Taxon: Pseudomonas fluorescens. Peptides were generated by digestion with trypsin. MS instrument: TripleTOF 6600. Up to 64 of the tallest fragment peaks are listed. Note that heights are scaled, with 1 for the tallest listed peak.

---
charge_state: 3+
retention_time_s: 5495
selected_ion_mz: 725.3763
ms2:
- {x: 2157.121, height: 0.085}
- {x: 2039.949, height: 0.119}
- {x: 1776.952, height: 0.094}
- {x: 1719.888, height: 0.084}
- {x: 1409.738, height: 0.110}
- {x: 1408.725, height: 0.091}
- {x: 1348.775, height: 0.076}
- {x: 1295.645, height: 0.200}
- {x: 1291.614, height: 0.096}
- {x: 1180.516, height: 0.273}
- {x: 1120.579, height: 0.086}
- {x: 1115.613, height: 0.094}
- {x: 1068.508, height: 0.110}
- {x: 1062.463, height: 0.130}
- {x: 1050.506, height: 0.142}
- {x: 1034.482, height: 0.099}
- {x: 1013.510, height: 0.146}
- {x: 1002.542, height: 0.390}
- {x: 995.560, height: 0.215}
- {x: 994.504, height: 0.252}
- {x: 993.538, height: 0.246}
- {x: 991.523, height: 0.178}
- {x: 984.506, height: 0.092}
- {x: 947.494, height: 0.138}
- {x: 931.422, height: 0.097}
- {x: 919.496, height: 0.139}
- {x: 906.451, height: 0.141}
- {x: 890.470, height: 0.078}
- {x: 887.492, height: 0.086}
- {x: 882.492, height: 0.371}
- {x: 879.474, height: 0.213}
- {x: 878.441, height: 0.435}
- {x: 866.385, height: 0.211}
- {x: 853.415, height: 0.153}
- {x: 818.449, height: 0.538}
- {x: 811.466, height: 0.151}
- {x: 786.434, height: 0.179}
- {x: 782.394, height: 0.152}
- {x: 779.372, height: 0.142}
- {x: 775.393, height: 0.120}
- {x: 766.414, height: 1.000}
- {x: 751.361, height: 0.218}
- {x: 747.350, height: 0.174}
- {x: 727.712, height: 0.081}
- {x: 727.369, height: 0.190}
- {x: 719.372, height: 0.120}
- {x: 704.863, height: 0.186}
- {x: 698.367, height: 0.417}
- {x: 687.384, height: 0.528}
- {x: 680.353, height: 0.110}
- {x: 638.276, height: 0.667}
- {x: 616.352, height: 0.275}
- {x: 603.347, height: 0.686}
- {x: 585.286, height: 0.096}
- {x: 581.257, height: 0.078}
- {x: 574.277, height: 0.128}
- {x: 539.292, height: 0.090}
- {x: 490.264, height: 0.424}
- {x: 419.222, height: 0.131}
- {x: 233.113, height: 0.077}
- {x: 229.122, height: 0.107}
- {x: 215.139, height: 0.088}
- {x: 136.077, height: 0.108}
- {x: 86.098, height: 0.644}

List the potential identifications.
(pyro)-QKWIDQAQSLNLYIAGASGK (very strong, 99%)

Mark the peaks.
419.222 -> y5; 490.264 -> y6; 603.347 -> y7; 766.414 -> y8; 993.538 -> y10; 539.292 -> b4; 782.394 -> b6; 853.415 -> b7; 1068.508 -> b9; 1295.645 -> b11; 1408.725 -> b12; 704.863 -> b12^2; 878.441 -> b15^2; 1050.506 -> b9-H2O; 719.372 -> parent-H2O^3; 86.098 -> L/I immonium; 136.077 -> Y immonium; 1409.738 -> b12 M+1
Probably mixed in: LTDSPAILAIGEQDLGMQM(ox)R/3 at m/z 725.70, with 215.139 -> b2; 581.257 -> y4; 585.286 -> b6; 638.276 -> y5; 751.361 -> y6; 866.385 -> y7; 882.492 -> b9; 1180.516 -> y10